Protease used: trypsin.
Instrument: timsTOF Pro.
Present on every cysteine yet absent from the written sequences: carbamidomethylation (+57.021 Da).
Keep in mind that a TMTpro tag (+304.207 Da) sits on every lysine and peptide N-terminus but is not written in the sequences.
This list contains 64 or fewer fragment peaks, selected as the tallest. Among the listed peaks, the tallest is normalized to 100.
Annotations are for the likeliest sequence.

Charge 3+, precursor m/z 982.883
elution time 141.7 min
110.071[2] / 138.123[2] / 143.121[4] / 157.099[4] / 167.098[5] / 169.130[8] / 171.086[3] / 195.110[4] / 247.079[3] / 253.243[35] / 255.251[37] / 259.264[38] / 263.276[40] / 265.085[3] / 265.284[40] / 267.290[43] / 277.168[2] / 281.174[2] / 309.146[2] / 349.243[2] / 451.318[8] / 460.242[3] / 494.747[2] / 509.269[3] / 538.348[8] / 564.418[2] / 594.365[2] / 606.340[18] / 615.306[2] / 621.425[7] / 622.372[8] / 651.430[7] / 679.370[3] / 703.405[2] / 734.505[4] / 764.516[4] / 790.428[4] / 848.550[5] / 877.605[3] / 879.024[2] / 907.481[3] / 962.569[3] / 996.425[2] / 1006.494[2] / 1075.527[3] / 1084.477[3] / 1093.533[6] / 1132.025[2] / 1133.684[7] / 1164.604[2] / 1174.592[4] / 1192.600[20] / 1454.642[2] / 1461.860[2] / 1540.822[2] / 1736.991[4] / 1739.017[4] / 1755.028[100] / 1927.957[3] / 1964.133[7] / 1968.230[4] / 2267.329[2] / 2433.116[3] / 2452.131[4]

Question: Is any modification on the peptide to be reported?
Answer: None to report.

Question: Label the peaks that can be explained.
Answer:
y1 451.318
int PPVTN 509.269
b3 606.340
y3 621.425
y4 734.505
b5 790.428
y5 848.550
b7 1006.494
b8-H2O 1075.527
b8 1093.533
y8 1133.684
a9 1164.604
b9-H2O 1174.592
b9 1192.600
y11 1461.860
y14 1755.028

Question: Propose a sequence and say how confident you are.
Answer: TAEPSESSVPPVTNIGIDNLGLK
Confidence: high

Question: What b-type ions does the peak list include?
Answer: b3, b5, b7, b8 and b9.

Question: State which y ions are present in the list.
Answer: y1, y3, y4, y5, y8, y11 and y14.